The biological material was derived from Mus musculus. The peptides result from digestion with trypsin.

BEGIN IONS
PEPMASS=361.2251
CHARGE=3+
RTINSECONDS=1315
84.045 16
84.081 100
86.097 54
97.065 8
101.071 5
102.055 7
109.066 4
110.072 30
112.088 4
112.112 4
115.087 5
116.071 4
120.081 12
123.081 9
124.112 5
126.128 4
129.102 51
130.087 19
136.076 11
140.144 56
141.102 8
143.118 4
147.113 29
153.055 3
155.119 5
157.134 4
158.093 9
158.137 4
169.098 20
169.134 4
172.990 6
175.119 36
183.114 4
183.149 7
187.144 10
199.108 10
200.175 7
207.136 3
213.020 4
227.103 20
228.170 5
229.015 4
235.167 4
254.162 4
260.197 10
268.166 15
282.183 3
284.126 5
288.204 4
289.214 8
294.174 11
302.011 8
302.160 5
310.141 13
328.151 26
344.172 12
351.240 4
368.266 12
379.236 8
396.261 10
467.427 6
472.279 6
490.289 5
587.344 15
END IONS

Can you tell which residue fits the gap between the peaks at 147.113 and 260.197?
The two peaks differ by 113.084; this matches leucine or isoleucine (L/I), residue mass 113.084.

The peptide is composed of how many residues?
A total of 10 residues.

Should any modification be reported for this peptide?
No modifications to list.

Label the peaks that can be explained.
84.045 (E-H2O immonium), 84.081 (K-NH3 immonium), 86.097 (L/I immonium), 102.055 (E immonium), 129.102 (y(1)-H2O), 130.087 (y(1)-NH3), 147.113 (y(1)), 200.175 (a(2)), 228.170 (b(2)), 260.197 (y(2)), 268.166 (internal VPA), 294.174 (y(5)^2+), 310.141 (internal PET-H2O), 328.151 (internal PET), 368.266 (a(4)), 379.236 (b(4)-NH3), 396.261 (b(4)), 472.279 (y(4)-H2O), 490.289 (y(4)), 587.344 (y(5))

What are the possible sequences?
1. KVPAVPETLK [secure, 99%]

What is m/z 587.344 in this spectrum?
That peak, m/z 587.344, is y(5): the last 5 residues (PETLK), charge 1+.

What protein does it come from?
Large ribosomal subunit protein uL30 (Rpl7, P14148), residues 32 to 41.

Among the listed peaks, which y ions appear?
y1, y2, y4 and y5.

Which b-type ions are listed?
b2 and b4.